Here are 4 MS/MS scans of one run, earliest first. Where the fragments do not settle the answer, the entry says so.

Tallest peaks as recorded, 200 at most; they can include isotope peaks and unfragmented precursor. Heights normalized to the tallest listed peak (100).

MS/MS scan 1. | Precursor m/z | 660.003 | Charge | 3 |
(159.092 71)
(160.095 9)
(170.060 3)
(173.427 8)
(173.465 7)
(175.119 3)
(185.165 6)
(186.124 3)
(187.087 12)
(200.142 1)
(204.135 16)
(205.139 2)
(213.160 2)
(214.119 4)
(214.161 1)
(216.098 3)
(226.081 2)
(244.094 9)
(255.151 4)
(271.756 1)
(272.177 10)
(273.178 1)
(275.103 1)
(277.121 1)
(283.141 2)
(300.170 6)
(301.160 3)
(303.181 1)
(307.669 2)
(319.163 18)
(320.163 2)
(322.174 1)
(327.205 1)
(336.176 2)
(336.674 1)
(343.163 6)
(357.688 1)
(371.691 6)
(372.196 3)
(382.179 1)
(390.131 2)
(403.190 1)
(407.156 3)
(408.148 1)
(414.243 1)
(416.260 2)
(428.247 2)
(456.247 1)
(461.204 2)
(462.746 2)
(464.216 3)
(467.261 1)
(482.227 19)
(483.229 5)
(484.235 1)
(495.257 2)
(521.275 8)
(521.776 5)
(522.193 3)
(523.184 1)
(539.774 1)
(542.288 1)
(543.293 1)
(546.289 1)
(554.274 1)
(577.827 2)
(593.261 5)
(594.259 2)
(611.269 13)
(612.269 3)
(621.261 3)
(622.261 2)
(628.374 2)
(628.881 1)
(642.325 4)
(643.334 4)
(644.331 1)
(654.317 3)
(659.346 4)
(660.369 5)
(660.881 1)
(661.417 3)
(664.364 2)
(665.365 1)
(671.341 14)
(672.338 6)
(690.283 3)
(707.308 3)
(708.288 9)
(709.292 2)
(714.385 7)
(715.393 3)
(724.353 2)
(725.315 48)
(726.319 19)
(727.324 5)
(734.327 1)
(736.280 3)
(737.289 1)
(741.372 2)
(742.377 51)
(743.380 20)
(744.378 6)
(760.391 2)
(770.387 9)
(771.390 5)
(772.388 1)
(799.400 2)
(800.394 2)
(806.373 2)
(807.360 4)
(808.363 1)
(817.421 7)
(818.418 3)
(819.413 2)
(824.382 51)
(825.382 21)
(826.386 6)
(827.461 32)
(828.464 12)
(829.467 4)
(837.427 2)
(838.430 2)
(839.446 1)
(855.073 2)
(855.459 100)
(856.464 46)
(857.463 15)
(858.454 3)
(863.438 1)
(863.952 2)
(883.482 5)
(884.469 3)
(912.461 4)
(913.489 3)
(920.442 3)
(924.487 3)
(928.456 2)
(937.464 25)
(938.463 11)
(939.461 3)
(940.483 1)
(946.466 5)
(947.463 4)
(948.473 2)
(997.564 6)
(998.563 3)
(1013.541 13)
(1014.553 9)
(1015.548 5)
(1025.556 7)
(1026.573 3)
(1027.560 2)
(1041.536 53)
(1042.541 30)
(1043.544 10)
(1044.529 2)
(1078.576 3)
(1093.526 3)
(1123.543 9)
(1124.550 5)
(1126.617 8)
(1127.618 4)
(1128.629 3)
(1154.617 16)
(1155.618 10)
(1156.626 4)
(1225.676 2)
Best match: [+42.0106]-LTREEAIWLVNEYDGK
Match confidence: 75%
Interpreted peaks: 159.092 = imm W | 160.095 = imm W isotope | 185.165 = int LV-CO | 186.124 = y2-H2O | 204.135 = y2 | 205.139 = y2 isotope | 213.160 = int LV | 214.119 = int VN | 216.098 = int NE-CO | 226.081 = int NE-H2O | 244.094 = int NE | 272.177 = int IW-CO | 273.178 = int IW-CO isotope | 300.170 = int IW | 319.163 = y3 | 320.163 = y3 isotope | 327.205 = int LVN | 336.176 = b5++ | 336.674 = b5++ isotope | 343.163 = int VNE | 371.691 = b6++ | 372.196 = b6++ isotope | 407.156 = int NEY | 456.247 = int LVNE | 464.216 = y4-H2O | 482.227 = y4 | 483.229 = y4 isotope | 484.235 = y4 2nd isotope | 521.275 = b8++ | 521.776 = b8++ isotope | 542.288 = b4 | 593.261 = y5-H2O | 594.259 = y5-H2O isotope | 611.269 = y5 | 612.269 = y5 isotope | 671.341 = b5 | 707.308 = y6-H2O | 708.288 = y6-NH3 | 709.292 = y6-NH3 isotope | 714.385 = a6 | 715.393 = a6 isotope | 725.315 = y6 | 726.319 = y6 isotope | 727.324 = y6 2nd isotope | 742.377 = b6 | 743.380 = b6 isotope | 744.378 = b6 2nd isotope | 806.373 = y7-H2O | 807.360 = y7-NH3 | 808.363 = y7-NH3 isotope | 824.382 = y7 | 825.382 = y7 isotope | 826.386 = y7 2nd isotope | 827.461 = a7 | 828.464 = a7 isotope | 829.467 = a7 2nd isotope | 838.430 = b7-NH3 | 855.459 = b7 | 856.464 = b7 isotope | 857.463 = b7 2nd isotope | 920.442 = y8-NH3 | 937.464 = y8 | 938.463 = y8 isotope | 939.461 = y8 2nd isotope | 1013.541 = a8 | 1014.553 = a8 isotope | 1015.548 = a8 2nd isotope | 1041.536 = b8 | 1042.541 = b8 isotope | 1043.544 = b8 2nd isotope | 1123.543 = y9 | 1124.550 = y9 isotope | 1154.617 = b9 | 1155.618 = b9 isotope | 1156.626 = b9 2nd isotope

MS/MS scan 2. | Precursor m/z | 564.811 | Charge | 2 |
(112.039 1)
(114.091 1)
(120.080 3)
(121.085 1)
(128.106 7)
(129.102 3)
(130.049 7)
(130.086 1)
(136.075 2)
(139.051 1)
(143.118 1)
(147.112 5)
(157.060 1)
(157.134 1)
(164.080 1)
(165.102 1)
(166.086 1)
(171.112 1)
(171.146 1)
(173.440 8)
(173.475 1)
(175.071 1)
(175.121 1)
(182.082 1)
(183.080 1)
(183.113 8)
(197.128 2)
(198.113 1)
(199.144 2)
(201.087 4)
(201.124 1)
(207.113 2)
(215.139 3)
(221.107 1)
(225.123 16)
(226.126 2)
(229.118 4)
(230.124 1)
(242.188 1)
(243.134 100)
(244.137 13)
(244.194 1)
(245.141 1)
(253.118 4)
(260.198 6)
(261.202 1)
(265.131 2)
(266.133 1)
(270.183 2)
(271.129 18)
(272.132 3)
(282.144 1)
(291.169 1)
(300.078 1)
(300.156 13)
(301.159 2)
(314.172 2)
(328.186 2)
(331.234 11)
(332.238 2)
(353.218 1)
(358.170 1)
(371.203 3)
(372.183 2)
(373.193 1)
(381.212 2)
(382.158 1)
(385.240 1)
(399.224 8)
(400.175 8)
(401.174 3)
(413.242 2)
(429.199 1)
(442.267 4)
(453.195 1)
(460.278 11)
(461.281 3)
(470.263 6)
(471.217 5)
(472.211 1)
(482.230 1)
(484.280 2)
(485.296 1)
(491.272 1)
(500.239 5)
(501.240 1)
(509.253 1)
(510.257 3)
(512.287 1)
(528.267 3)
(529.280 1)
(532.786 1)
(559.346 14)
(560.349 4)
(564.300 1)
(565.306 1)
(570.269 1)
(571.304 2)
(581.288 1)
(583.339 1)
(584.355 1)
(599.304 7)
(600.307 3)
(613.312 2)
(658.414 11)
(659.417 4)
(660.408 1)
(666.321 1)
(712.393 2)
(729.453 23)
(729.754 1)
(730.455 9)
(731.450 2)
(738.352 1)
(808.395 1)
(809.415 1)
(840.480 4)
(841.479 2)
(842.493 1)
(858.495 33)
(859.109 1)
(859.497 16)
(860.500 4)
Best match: [+42.0106]-DIEAVVEALK
Match confidence: 70%
Interpreted peaks: 129.102 = y1-H2O | 130.049 = a1 | 130.086 = y1-NH3 | 143.118 = int AV-CO | 147.112 = y1 | 171.112 = int AV | 199.144 = int VV | 201.087 = int EA | 201.124 = int VE-CO | 229.118 = int VE | 230.124 = int VE isotope | 242.188 = y2-H2O | 243.134 = a2 | 244.137 = a2 isotope | 245.141 = a2 2nd isotope | 253.118 = b2-H2O | 260.198 = y2 | 261.202 = y2 isotope | 270.183 = int AVV | 271.129 = b2 | 272.132 = b2 isotope | 282.144 = int EAV-H2O | 300.156 = int EAV | 301.159 = int EAV isotope | 314.172 = int IEA | 328.186 = int VVE | 331.234 = y3 | 332.238 = y3 isotope | 382.158 = b3-H2O | 399.224 = int EAVV | 400.175 = b3 | 413.242 = int IEAV | 442.267 = y4-H2O | 453.195 = b4-H2O | 460.278 = y4 | 461.281 = y4 isotope | 559.346 = y5 | 560.349 = y5 isotope | 658.414 = y6 | 659.417 = y6 isotope | 729.453 = y7 | 730.455 = y7 isotope | 840.480 = y8-H2O | 841.479 = y8-H2O isotope | 858.495 = y8 | 859.497 = y8 isotope | 860.500 = y8 2nd isotope

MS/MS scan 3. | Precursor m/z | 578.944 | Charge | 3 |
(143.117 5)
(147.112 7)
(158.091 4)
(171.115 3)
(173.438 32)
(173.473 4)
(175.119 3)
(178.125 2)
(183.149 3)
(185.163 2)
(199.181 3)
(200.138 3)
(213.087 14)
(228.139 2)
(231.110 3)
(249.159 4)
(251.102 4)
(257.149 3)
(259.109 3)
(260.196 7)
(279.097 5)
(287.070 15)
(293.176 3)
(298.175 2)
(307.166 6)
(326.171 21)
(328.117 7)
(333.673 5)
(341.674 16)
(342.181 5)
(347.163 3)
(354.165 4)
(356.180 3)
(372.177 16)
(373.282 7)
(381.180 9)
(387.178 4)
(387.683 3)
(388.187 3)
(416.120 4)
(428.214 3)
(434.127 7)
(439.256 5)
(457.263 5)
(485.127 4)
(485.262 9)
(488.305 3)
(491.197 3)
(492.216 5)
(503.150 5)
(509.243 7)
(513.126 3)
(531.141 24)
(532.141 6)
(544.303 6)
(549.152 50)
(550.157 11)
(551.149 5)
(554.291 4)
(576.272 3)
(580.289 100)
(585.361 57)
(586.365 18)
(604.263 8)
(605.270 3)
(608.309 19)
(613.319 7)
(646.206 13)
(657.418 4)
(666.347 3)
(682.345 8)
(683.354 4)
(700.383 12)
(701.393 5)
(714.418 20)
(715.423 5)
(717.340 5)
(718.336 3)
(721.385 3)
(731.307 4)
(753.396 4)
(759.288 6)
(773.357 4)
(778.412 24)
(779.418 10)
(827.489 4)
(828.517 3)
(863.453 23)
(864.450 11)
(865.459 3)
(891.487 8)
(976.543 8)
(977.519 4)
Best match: [+42.0106]-M[+15.9949]DEDPLLYDPDIIK
Match confidence: 85%
Interpreted peaks: 147.112 = y1 | 260.196 = y2 | 287.070 = b2-H2O | 326.171 = int DPL | 328.117 = int DPD | 342.181 = y6-NH3++ | 373.282 = y3 | 416.120 = b3-H2O | 434.127 = b3 | 439.256 = int DPLL | 488.305 = y4 | 531.141 = b4-H2O | 532.141 = b4-H2O isotope | 549.152 = b4 | 550.157 = b4 isotope | 585.361 = y5 | 586.365 = y5 isotope | 646.206 = b5 | 700.383 = y6 | 759.288 = b6 | 863.453 = y7 | 864.450 = y7 isotope | 865.459 = y7 2nd isotope | 976.543 = y8

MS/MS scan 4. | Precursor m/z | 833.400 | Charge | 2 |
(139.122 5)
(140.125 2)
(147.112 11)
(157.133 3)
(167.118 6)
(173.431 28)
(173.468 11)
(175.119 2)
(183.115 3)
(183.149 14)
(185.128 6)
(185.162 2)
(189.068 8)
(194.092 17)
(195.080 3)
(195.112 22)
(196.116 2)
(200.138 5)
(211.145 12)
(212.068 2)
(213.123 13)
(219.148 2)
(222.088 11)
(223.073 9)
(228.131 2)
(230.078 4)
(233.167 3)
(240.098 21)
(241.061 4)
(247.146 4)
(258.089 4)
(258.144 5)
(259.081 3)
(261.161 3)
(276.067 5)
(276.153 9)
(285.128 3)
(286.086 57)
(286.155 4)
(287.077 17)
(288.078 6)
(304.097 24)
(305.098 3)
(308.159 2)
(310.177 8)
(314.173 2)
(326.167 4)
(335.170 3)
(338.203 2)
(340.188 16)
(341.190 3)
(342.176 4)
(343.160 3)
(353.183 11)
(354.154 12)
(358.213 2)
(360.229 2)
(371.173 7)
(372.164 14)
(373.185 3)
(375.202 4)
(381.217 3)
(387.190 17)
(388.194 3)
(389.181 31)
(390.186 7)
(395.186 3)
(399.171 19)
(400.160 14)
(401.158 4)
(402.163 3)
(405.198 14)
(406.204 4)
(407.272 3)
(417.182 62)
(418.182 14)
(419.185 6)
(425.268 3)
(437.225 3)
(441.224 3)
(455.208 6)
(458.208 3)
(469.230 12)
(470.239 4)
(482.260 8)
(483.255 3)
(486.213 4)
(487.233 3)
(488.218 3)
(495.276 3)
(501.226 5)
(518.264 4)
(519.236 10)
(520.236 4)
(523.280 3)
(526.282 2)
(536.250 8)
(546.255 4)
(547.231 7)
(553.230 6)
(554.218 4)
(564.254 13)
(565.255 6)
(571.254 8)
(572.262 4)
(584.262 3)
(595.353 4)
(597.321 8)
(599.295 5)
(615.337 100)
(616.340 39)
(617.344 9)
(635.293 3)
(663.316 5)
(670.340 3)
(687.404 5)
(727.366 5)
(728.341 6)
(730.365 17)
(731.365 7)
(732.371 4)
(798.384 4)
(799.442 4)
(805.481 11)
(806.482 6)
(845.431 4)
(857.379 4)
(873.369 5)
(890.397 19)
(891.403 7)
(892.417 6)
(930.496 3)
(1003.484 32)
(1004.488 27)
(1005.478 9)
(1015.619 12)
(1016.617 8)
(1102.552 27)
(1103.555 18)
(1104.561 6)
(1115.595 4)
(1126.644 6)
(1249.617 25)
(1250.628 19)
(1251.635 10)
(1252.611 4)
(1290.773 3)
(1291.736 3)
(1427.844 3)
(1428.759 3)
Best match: [+42.0106]-M[+15.9949]NLFVLC[+57.0215]DPIEEK
Match confidence: 80%
Interpreted peaks: 147.112 = y1 | 183.149 = int PI-CO | 211.145 = int PI | 219.148 = int FV-CO | 233.167 = int LF-CO | 240.098 = b2-CH4SO | 247.146 = int FV | 258.144 = y2-H2O | 261.161 = int LF | 276.067 = int C[+57.0215]D | 276.153 = y2 | 286.086 = b2-H2O | 304.097 = b2 | 305.098 = b2 isotope | 340.188 = int PIE | 341.190 = int PIE isotope | 353.183 = b3-CH4SO | 360.229 = int LFV | 375.202 = int NLF | 387.190 = y3-H2O | 388.194 = y3-H2O isotope | 389.181 = a3 | 390.186 = a3 isotope | 399.171 = b3-H2O | 400.160 = b3-NH3 | 405.198 = y3 | 406.204 = y3 isotope | 417.182 = b3 | 418.182 = b3 isotope | 419.185 = b3 2nd isotope | 469.230 = int PIEE | 488.218 = int VLC[+57.0215]D | 547.231 = b4-NH3 | 564.254 = b4 | 565.255 = b4 isotope | 597.321 = y5-H2O | 615.337 = y5 | 616.340 = y5 isotope | 617.344 = y5 2nd isotope | 663.316 = b5 | 730.365 = y6 | 731.365 = y6 isotope | 732.371 = y6 2nd isotope | 873.369 = y7-NH3 | 890.397 = y7 | 891.403 = y7 isotope | 1003.484 = y8 | 1004.488 = y8 isotope | 1102.552 = y9 | 1103.555 = y9 isotope | 1104.561 = y9 2nd isotope | 1249.617 = y10 | 1250.628 = y10 isotope | 1251.635 = y10 2nd isotope

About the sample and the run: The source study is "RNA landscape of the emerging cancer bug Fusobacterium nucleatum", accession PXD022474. The sample material stems from Fusobacterium nucleatum subsp. nucleatum ATCC 23726. Conditions of this sample: strain: ATCC 23726. The protease used was trypsin. Fragmentation by HCD; spectra measured on Orbitrap Fusion.